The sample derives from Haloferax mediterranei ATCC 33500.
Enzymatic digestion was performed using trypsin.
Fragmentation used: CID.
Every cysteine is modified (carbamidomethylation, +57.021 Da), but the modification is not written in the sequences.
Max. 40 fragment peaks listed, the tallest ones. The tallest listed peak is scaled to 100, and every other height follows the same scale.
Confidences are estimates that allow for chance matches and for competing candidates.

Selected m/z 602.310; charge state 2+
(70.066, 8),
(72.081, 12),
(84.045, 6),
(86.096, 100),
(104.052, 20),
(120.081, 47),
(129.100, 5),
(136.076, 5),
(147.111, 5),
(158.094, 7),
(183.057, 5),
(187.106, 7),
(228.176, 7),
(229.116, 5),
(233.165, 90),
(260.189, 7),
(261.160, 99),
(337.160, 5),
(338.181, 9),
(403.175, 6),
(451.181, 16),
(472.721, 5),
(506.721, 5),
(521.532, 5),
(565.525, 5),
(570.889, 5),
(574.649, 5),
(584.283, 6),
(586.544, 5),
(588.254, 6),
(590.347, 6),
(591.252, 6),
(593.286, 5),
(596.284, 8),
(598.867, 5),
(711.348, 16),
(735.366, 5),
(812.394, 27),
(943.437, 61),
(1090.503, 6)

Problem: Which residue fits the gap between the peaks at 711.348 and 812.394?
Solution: gap=101.046; residue=threonine (T); residue mass=101.048

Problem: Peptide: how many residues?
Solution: Peptide length = 9 residues.

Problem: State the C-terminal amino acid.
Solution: Arginine, written R.

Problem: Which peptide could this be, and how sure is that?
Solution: {"LFMTEMLYR": "90%"}

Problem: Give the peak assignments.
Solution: E-H2O immonium 84.045; L/I immonium 86.096; M immonium 104.052; F immonium 120.081; Y immonium 136.076; y_1-NH3 158.094; a_2 233.165; b_2 261.160; y_2 338.181; precursor-H2O 2+ 593.286; y_5 711.348; y_6 812.394; y_7 943.437; y_8 1090.503